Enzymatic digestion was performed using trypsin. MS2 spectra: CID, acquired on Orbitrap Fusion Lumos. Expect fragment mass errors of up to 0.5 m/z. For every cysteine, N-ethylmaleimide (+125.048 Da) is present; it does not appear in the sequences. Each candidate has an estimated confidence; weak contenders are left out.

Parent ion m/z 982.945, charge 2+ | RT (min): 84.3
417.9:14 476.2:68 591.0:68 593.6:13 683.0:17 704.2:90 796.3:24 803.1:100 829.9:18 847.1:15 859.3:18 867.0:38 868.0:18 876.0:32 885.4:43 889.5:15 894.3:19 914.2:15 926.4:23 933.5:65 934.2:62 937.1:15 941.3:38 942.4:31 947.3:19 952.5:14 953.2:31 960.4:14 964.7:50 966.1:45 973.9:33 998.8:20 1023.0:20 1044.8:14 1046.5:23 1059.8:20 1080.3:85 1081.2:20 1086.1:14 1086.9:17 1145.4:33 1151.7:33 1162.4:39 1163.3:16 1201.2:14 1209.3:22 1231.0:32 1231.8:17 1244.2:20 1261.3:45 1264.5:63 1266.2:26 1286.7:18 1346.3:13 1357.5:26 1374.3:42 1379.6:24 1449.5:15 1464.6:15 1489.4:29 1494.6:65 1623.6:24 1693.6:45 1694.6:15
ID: VNQEDCAGGYVLDGFPR
Match confidence: near certain
Elemental formula: C85H125N23O29S | Calculated mass: 1963.8734 Da | Cleavages seen: 12 of 16 | Residues the ladder does not order: N2-Q3, G14-F15, P16-R17
Identified fragments:
y4 476.2
y5 591.0
y6 704.2
y7 803.1
y8 966.1
y10 1080.3
y11 1151.7
y12 1379.6
y13 1494.6
y14 1623.6
y16++ 933.5
b7 885.4
b10 1162.4
b11 1261.3
b12 1374.3
b13 1489.4
b15 1693.6
b6-H2O 796.3
b11-NH3 1244.2
b12-NH3 1357.5
a8 914.2
parent-H2O++ 973.9
y10 M+1 1081.2
b10 M+1 1163.3
b15 M+1 1694.6